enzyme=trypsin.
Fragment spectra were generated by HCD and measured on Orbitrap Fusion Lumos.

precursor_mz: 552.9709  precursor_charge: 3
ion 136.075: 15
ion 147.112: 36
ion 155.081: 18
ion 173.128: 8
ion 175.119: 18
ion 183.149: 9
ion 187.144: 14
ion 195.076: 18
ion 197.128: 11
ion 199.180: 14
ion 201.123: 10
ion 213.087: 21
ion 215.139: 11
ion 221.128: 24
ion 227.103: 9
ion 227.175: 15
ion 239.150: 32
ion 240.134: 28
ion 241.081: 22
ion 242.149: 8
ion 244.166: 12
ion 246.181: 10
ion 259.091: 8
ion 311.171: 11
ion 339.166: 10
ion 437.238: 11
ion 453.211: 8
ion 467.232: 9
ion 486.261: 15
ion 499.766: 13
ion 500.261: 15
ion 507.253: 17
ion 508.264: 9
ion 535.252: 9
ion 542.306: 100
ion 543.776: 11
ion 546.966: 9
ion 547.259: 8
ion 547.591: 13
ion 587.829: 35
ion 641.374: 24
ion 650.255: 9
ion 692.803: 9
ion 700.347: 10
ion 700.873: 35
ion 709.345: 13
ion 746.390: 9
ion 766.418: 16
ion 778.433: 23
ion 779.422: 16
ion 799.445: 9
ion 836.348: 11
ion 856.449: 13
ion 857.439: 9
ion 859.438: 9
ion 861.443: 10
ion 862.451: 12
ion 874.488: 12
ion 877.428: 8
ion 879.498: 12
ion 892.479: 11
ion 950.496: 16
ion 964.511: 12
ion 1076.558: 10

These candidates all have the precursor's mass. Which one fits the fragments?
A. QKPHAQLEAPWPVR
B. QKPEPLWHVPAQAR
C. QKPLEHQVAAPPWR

B, that is, QKPEPLWHVPAQAR. b and y ions matched to peaks: 2 for A, 7 for B and 3 for C.

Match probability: 99%
Fragment ions:
- y1, 175.119
- b2-H2O, 239.150
- b2-NH3, 240.134
- int PEPL, 437.238
- b8-H2O^2, 499.766
- b8-NH3^2, 500.261
- y5, 542.306
- parent-H2O^3, 546.966
- y10^2, 587.829
- y6, 641.374
- y12^2, 700.873
- y7, 778.433
- b7-NH3, 862.451
- y8, 964.511